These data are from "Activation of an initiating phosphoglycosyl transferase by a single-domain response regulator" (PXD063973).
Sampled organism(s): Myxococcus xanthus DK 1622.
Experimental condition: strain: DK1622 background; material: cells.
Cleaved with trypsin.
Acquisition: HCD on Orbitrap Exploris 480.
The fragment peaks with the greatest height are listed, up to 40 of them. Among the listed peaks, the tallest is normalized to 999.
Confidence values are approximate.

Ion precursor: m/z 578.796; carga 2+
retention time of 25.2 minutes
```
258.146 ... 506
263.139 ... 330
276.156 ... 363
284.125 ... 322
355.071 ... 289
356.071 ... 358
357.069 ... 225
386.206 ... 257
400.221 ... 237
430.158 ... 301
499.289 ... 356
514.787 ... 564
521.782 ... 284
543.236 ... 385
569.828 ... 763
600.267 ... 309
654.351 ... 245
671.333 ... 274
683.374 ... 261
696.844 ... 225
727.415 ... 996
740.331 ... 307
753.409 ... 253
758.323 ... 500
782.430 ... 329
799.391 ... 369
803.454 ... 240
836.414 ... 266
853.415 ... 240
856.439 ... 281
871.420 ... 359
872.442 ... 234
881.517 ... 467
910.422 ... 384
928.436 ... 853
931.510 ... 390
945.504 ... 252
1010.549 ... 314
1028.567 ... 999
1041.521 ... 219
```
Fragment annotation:
258.146: b3
386.206: b5
430.158: int(GDQE)
499.289: b6
671.333: b8
799.391: b9
910.422: b10-18
928.436: b10
1041.521: b11
Top candidate: AVSAGLGDQELP (high, 99%)
Modified residues: none | Molecular formula: C49H81N13O19 | Calculated monoisotopic mass: 1155.5772 Da | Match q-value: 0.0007